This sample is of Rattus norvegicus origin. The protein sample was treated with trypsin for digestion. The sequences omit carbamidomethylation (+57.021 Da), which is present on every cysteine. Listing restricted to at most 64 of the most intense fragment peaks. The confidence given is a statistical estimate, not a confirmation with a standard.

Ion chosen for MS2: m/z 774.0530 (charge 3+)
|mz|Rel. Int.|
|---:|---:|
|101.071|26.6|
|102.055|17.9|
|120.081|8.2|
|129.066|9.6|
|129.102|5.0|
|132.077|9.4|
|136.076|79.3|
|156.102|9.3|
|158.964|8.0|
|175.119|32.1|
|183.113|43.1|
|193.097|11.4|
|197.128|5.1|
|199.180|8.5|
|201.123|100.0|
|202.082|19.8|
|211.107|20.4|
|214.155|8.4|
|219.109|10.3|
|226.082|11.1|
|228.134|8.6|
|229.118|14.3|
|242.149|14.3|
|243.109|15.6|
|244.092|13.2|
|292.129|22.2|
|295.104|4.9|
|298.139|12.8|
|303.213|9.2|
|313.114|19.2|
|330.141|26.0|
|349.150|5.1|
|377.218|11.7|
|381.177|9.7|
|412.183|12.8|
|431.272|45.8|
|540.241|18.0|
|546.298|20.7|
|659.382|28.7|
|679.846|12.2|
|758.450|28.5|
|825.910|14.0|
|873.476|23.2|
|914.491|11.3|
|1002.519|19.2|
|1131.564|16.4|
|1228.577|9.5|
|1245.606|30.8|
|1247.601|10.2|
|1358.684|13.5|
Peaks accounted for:
y1 175.119
y2 303.213
y3 431.272
y4 546.298
y5 659.382
y6 758.450
y7 873.476
y8 1002.519
y9 1131.564
y10 1245.606
y11 1358.684
y11(2+) 679.846
b2 229.118
y10-17 1228.577
b2-18 211.107
b3-18 298.139
b4-18 412.183
b5-18 540.241
a1 102.055
a2 201.123
AG internal 129.066
SN internal 202.082
QI-28 internal 214.155
NE-18 internal 226.082
LN internal 228.134
QI internal 242.149
NQ internal 243.109
NE internal 244.092
AGY internal 292.129
SNQ internal 330.141
immonium Q 101.071
immonium Y 136.076
Sequences that fit:
1) EVSNQIAGYLNEEDVLDQKR: high
Mods: none
Molecular formula: C98H158N28O37
Precursor error: +1.2 ppm
Share of listed intensity explained: 78%
Cleavages seen: 12 of 19
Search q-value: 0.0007
Species: Rattus norvegicus
Measured neutral mass: 2319.137 Da